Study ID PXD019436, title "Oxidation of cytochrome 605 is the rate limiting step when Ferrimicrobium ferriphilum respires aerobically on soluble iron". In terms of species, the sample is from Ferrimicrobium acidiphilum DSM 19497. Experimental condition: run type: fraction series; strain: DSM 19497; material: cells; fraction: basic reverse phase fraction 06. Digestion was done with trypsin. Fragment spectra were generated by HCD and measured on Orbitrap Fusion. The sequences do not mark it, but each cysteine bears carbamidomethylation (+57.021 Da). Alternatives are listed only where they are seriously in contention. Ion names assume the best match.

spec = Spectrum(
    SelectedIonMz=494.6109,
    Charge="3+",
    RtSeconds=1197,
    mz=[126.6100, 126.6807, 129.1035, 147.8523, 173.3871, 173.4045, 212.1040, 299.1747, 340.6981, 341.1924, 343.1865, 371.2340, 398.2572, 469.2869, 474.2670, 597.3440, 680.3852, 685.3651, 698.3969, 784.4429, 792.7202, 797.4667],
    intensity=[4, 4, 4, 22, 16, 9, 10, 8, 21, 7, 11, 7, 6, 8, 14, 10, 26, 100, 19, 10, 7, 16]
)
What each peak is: 685.3651 y6; 680.3852 b7-H2O; 340.6981 b7-H2O^2; 698.3969 b7; 797.4667 b8; 474.2670 y4; 343.1865 y6^2; 597.3440 b6; 784.4429 y7; 212.1040 internal PN; 299.1747 b6^2; 469.2869 b5; 341.1924 b7-NH3^2; 398.2572 b4
ID: RAVAAQTVPNPTTR
ID confidence: good, 90%
Next best: none
PTMs: none; Formula: C62H108N22O20; Precursor error: -0.1 ppm; Matched intensity: 79%; Cleavages seen: 6 of 13; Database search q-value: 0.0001; Protein: alpha-amylase (FEAC_27480, A0A0D8FQG2); Position in protein: 251-264; Measured neutral mass: 1480.811 Da; Stretches of unproven order: R1-A4, P9-N10, P11-R14